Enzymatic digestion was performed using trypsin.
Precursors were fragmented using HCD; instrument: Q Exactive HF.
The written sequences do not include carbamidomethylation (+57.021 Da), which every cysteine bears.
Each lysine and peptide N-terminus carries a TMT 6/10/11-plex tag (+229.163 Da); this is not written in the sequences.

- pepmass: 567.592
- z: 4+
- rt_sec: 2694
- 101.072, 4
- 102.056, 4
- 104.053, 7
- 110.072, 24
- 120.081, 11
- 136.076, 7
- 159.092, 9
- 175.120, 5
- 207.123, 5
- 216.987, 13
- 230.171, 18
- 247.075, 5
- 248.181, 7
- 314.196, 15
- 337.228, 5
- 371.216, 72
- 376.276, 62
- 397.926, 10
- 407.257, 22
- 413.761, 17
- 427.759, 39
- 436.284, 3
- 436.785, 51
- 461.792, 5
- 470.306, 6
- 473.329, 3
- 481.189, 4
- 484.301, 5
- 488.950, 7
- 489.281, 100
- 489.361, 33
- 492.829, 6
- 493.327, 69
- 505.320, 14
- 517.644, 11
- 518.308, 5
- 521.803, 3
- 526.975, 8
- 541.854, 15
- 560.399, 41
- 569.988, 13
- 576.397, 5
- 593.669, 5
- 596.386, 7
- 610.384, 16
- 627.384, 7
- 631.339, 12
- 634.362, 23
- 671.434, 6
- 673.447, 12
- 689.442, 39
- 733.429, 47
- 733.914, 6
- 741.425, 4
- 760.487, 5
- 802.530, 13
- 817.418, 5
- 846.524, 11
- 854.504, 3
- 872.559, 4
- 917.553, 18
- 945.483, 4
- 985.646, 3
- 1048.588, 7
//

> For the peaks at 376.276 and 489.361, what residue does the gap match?
The interval measures 113.085 and matches leucine or isoleucine (L/I), residue mass 113.084.

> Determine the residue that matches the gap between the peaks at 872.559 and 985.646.
For a gap of 113.087, the match is leucine or isoleucine (L/I), with residue mass 113.084.

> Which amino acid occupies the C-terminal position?
K = lysine.

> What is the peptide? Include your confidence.
KAVDIPHMDIEALK, secure

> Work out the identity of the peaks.
| m/z | ion |
|---|---|
| 102.056 | Imm-E |
| 104.053 | Imm-M |
| 110.072 | Imm-H |
| 230.171 | tag ion |
| 247.075 | internal-MD |
| 376.276 | y1 |
| 407.257 | b7^3 |
| 436.785 | b4^2 |
| 481.189 | internal-PHMD |
| 489.281 | b9^3 |
| 489.361 | y2 |
| 493.327 | b5^2 |
| 526.975 | b10^3 |
| 541.854 | b6^2 |
| 560.399 | y3 |
| 569.988 | b11^3 |
| 593.669 | b12^3 |
| 610.384 | b7^2 |
| 671.434 | y4-H2O |
| 689.442 | y4 |
| 802.530 | y5 |
| 872.559 | b4 |
| 917.553 | y6 |
| 985.646 | b5 |
| 1048.588 | y7 |

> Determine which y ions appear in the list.
y1, y2, y3, y4, y5, y6 and y7.

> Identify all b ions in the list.
b4, b5, b6, b7, b9, b10, b11 and b12.

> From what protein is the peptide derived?
Large ribosomal subunit protein uL1 (Rpl10a, P62907), residues 78 to 91; it is shared, with other genes numbering 1.